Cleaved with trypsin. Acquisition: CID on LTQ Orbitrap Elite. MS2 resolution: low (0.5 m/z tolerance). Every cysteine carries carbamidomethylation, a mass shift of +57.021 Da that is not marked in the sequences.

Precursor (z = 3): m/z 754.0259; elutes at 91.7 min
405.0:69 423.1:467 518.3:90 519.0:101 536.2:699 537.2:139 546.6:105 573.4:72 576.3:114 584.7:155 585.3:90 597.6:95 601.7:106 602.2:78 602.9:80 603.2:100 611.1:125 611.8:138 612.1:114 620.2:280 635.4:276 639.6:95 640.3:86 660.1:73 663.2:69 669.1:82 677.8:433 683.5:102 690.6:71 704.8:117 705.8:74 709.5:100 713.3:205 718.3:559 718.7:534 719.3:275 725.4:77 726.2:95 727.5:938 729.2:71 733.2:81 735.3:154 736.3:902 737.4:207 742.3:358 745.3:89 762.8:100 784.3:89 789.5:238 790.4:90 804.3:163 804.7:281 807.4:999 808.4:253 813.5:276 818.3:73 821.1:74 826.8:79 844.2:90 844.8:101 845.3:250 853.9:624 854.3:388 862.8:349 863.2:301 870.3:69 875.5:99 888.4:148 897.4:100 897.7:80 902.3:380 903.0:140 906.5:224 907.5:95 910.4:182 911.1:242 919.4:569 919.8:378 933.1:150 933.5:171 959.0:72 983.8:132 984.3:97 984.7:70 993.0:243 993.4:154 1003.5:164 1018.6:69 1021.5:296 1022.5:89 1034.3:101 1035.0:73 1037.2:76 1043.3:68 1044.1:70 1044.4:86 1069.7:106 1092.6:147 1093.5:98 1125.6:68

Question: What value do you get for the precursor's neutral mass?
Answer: (m/z − 1.00728) × 3 = 2259.056 Da.

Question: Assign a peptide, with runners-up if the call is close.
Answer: {"ANSGHPGMPMGMADVATVLFTR": 0.99}

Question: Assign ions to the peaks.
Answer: 423.1 [y3]; 518.3 [y4-H2O]; 536.2 [y4]; 537.2 [y4+i]; 584.7 [b12^2]; 620.2 [b13^2]; 635.4 [y5]; 677.8 [b14^2]; 718.3 [b15-H2O^2 or y6-H2O]; 727.5 [b15^2]; 736.3 [y6]; 737.4 [y6+i]; 762.8 [b16^2]; 807.4 [y7]; 808.4 [y7+i]; 813.5 [b17^2]; 853.9 [b18-H2O^2]; 862.8 [b18^2]; 897.4 [y17^2]; 906.5 [y8]; 907.5 [y8+i]; 919.4 [b19^2]; 993.0 [b20^2]; 1021.5 [y9]; 1022.5 [y9+i]; 1037.2 [b11]; 1092.6 [y10]; 1093.5 [y10+i]

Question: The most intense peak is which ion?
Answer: The peak at m/z 807.4 comes from y7, that is, the last 7 residues (ATVLFTR), charge 1+.